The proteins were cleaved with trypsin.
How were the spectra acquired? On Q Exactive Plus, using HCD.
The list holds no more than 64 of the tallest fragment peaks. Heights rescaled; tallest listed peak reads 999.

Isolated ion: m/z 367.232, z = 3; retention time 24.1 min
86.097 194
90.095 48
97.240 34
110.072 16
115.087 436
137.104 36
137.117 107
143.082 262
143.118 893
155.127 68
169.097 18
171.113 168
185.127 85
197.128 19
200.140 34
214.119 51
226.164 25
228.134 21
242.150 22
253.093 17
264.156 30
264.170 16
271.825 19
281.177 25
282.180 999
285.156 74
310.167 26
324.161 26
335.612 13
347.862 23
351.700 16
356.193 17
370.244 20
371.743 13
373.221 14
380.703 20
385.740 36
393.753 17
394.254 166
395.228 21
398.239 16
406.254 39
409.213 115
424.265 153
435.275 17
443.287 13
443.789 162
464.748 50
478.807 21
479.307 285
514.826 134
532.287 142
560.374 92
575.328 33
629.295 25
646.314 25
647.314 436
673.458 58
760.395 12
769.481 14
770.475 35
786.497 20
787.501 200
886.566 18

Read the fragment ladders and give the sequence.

The precursor m/z of 367.232 at charge 3+ translates to a neutral mass of 1098.674 Da.

y ions, from the C-terminus, starting at water plus a proton (19.018):
y1 155.127: +136.109 = K(+8.01)
y2 226.164: +71.037 = A
y4 424.265: +198.101 = maybe P + T; order not shown
y5 560.374: +136.109 = K(+8.01)
y6 673.458: +113.084 = L/I
y7 787.501: +114.043 = N
y8 886.566: +99.065 = V
Final y -> MH+: 213.12 = maybe G + R, or N + V; order not shown

In the b series, reading runs from the N-terminus and begins at a proton (1.007):
b2 143.082: +142.075 = possibly A + A
b3 214.119: +71.037 = A

Partial sequence: <142.075>AVNLK(+8.01)<198.101>AK(+8.01). L is written for L/I.

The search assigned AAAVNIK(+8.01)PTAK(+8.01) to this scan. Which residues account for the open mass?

142.075: AA, 142.074 by calculation
198.101: PT, 198.100 by calculation
The peptide's calculated mass is 1098.673 Da.

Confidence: 99%
Annotation: {"y1+": 155.127, "y2+": 226.164, "y4+": 424.265, "y5+": 560.374, "y6+": 673.458, "y7+": 787.501, "y7++": 394.254, "y8+": 886.566, "y8++": 443.789, "y9++": 479.307, "y10++": 514.826, "b2+": 143.082, "b3+": 214.119, "y1-H2O+": 137.117, "y4-H2O+": 406.254, "y7-NH3+": 770.475, "y7-NH3++": 385.740, "y8-NH3++": 435.275, "a2+": 115.087, "internal-AV-CO": 143.118, "internal-AV": 171.113, "internal-NI-CO": 200.140, "internal-NI": 228.134, "internal-AAV": 242.150, "internal-AVN": 285.156, "internal-AAVN": 356.193, "internal-AVNI": 398.239, "L/I immonium": 86.097}